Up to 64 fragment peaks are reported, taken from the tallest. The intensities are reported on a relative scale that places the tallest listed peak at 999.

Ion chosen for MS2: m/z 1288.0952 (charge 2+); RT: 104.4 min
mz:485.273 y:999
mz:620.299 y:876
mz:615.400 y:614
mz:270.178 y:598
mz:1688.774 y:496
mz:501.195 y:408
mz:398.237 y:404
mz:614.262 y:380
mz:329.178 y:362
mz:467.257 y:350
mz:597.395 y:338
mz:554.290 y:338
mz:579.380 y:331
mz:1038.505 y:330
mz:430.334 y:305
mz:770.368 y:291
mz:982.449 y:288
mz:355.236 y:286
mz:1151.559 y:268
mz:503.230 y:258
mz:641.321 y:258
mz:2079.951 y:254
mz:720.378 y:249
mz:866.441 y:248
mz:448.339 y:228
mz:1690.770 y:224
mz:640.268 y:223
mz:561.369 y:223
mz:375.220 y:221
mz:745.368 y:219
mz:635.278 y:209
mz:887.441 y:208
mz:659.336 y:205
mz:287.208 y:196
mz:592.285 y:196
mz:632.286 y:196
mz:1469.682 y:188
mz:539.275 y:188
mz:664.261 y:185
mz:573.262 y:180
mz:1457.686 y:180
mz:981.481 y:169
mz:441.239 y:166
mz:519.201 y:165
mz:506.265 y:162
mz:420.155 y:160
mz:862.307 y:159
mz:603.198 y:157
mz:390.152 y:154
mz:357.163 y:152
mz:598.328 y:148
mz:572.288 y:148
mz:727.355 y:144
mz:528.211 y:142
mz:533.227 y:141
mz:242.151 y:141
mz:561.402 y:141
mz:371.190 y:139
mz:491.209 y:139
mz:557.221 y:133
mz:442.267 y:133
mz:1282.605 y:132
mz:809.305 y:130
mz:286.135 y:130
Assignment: (+43.01)-ILQSSSEVGYDAMLGDFVNMVEK - 90%
Mods: carbamylation on the N-terminus | Molecular formula: C111H175N27O39S2 | Theoretical neutral mass: 2574.1982 Da | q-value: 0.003 | Observed mass: 2574.176 Da
Matched peaks:
mz:485.273 y:999 ion:b4
mz:620.299 y:876 ion:y5
mz:615.400 y:614 ion:?
mz:270.178 y:598 ion:b2
mz:1688.774 y:496 ion:y15
mz:501.195 y:408 ion:?
mz:398.237 y:404 ion:b3
mz:614.262 y:380 ion:?
mz:329.178 y:362 ion:LQS internal
mz:467.257 y:350 ion:b4-H2O
mz:597.395 y:338 ion:?
mz:554.290 y:338 ion:b5-H2O
mz:579.380 y:331 ion:?
mz:1038.505 y:330 ion:y9
mz:430.334 y:305 ion:?
mz:770.368 y:291 ion:b7-H2O
mz:982.449 y:288 ion:?
mz:355.236 y:286 ion:?
mz:1151.559 y:268 ion:y10
mz:503.230 y:258 ion:?
mz:641.321 y:258 ion:b6-H2O
mz:2079.951 y:254 ion:?
mz:720.378 y:249 ion:?
mz:866.441 y:248 ion:y7
mz:448.339 y:228 ion:?
mz:1690.770 y:224 ion:?
mz:640.268 y:223 ion:?
mz:561.369 y:223 ion:?
mz:375.220 y:221 ion:y3
mz:745.368 y:219 ion:?
mz:635.278 y:209 ion:?
mz:887.441 y:208 ion:b8
mz:659.336 y:205 ion:b6
mz:287.208 y:196 ion:?
mz:592.285 y:196 ion:?
mz:632.286 y:196 ion:?
mz:1469.682 y:188 ion:?
mz:539.275 y:188 ion:?
mz:664.261 y:185 ion:?
mz:573.262 y:180 ion:?
mz:1457.686 y:180 ion:?
mz:981.481 y:169 ion:y8
mz:441.239 y:166 ion:?
mz:519.201 y:165 ion:?
mz:506.265 y:162 ion:y4
mz:420.155 y:160 ion:?
mz:862.307 y:159 ion:?
mz:603.198 y:157 ion:?
mz:390.152 y:154 ion:?
mz:357.163 y:152 ion:?
mz:598.328 y:148 ion:?
mz:572.288 y:148 ion:?
mz:727.355 y:144 ion:?
mz:528.211 y:142 ion:?
mz:533.227 y:141 ion:?
mz:242.151 y:141 ion:?
mz:561.402 y:141 ion:?
mz:371.190 y:139 ion:?
mz:491.209 y:139 ion:?
mz:557.221 y:133 ion:?
mz:442.267 y:133 ion:?
mz:1282.605 y:132 ion:y11
mz:809.305 y:130 ion:?
mz:286.135 y:130 ion:?

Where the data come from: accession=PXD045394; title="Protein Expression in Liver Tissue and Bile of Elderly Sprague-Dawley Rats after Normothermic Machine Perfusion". The biological source of the sample is Rattus norvegicus. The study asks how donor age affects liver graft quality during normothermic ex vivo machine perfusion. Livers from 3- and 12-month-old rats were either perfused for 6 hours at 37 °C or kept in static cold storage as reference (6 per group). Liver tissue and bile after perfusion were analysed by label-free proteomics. Proteins were proteolysed with trypsin. Mass spectrometer: impact II.